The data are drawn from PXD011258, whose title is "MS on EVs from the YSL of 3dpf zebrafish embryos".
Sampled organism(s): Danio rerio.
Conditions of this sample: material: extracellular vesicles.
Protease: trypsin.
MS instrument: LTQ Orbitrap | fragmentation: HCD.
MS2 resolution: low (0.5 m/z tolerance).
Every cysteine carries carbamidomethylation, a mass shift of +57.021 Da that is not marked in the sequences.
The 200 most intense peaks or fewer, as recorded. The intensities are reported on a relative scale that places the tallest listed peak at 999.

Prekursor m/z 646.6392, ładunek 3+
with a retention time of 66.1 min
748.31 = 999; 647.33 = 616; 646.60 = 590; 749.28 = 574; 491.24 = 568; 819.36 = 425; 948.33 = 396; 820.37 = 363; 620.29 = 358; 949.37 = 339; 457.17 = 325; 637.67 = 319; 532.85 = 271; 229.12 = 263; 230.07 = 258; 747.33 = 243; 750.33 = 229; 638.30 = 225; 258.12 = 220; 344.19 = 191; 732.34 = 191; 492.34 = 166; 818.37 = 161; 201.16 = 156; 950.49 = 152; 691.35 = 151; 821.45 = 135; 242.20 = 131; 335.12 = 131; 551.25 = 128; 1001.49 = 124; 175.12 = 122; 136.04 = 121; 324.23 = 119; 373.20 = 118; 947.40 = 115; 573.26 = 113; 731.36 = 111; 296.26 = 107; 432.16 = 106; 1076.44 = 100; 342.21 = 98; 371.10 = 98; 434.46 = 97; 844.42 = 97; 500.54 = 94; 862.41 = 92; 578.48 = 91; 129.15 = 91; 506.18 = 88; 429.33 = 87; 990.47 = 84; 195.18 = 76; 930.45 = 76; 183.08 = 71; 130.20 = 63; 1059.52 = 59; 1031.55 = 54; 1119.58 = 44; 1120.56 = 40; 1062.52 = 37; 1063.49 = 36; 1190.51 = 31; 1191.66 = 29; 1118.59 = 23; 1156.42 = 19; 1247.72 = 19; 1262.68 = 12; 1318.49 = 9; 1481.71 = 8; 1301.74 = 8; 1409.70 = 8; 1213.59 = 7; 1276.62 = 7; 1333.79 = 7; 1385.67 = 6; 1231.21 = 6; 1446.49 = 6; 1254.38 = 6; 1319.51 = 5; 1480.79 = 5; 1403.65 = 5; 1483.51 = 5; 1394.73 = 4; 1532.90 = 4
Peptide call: TQNIYELQEAGAQ(+0.98)GVCR (secure)
Molecular formula: C80H128N24O30S
Calculated mass: 1936.8949 Da
Precursor error: +0.5 ppm
Intensity explained: 42%
Cleavages seen: 10 of 16
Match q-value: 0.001
Order not shown by the fragments: T1-N3, Y5-L7, A12-Q13, G14-V15
Peak assignments:
imm. Y	136.04
y1	175.12
b4²⁺	229.12
y2	335.12
b3	344.19
b4	457.17
y4	491.24
y4+i	492.34
b9-H2O²⁺	551.25
y5 or b5	620.29
y6	691.35
b6-H2O	731.36
b6-NH3 or y13-H2O²⁺	732.34
y7	748.31
y8	819.36
b7-H2O	844.42
b7	862.41
y9-H2O	930.45
y9	948.33
b8	990.47
y10-NH3	1059.52
y10	1076.44
b9	1119.58
b10	1190.51
y13	1481.71